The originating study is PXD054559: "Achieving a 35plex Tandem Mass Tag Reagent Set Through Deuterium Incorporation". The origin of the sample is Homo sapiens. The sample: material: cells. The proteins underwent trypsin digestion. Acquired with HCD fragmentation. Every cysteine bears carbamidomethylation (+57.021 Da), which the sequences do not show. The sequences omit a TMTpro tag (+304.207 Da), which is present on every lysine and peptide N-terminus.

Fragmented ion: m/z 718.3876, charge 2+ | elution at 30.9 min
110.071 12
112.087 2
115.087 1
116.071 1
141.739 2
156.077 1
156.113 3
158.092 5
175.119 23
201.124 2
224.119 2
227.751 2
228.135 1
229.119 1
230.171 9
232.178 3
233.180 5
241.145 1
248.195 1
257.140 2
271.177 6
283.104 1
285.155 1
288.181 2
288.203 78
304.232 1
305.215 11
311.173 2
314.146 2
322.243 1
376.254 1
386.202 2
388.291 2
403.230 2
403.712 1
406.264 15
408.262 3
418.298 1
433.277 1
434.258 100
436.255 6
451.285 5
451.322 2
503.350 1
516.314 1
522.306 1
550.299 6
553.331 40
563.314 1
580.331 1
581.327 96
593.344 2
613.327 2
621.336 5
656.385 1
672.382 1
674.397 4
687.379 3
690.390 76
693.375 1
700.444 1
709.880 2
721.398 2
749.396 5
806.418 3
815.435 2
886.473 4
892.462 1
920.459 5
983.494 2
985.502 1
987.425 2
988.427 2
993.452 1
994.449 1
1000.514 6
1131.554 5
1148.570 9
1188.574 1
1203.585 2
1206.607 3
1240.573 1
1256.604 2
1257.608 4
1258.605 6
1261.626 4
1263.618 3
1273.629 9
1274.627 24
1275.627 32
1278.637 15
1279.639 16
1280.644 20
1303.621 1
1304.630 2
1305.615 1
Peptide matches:
1) MNAQGNLDLR: firm
Elemental formula: C53[13C]7H103N17[15N]2O19S; Calculated mass: 1434.7574 Da; Bonds covered: 9 of 9; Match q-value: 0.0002; Source protein: Supervillin (SVIL, O95425); Position in protein: 1023-1032; Order taken from the database: none
Assigned peaks: y1 = 175.12, y2 = 288.20, y3 = 403.23, y4 = 516.31, y6 = 687.38, y7 = 815.44, y8 = 886.47, y9 = 1000.51, b1 = 436.26, b2 = 550.30, b3 = 621.34, b4 = 749.40, b5 = 806.42, b6 = 920.46, b8 = 1148.57, y1-NH3 = 158.09, y2-NH3 = 271.18, y3-NH3 = 386.20, y5-NH3 = 613.33, y9-NH3 = 983.49, a1 = 408.26, a2 = 522.31, a3 = 593.34, a4 = 721.40, a6 = 892.46, parent-NH3++ = 709.88, internal GNL = 285.16, internal NAQ = 314.15, imm R-NH3 = 112.09, cleaved tag = 305.22